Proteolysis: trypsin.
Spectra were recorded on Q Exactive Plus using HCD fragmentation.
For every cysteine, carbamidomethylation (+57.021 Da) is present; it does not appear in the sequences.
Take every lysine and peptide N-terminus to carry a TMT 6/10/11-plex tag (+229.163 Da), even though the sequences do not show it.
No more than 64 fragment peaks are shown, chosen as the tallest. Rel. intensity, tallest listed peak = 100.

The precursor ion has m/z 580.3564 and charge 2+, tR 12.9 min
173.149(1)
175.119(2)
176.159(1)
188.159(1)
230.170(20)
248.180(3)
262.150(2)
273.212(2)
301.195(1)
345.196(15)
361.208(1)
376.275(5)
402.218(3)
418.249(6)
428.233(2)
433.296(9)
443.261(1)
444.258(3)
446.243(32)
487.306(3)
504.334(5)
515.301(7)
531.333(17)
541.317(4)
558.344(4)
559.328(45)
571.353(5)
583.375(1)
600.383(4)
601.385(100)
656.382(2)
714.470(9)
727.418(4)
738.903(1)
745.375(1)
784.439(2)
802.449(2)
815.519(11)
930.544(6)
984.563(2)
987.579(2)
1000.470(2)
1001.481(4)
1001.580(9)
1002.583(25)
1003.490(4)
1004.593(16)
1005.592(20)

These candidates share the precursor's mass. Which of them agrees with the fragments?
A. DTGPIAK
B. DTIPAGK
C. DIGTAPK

DTIPAGK (B). Matches among the b and y ions: 6 for A, 13 for B and 5 for C.

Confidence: high, 99%
Ion assignments:
y1 +K: 376.275
y2 +G: 433.296
y3 +A: 504.334
y4 +P: 601.385
y4++: 301.195
y5 +I: 714.470
y6 +T: 815.519
b1 +D: 345.196
b2 +T: 446.243
b3 +I: 559.328
b4 +P: 656.382
b5 +A: 727.418
b6 +G: 784.439
y3-NH3: 487.306
y4-H2O: 583.375
b2-H2O: 428.233
b3-H2O: 541.317
a2: 418.249
a3: 531.333
p-H2O++: 571.353
intact tag: 230.170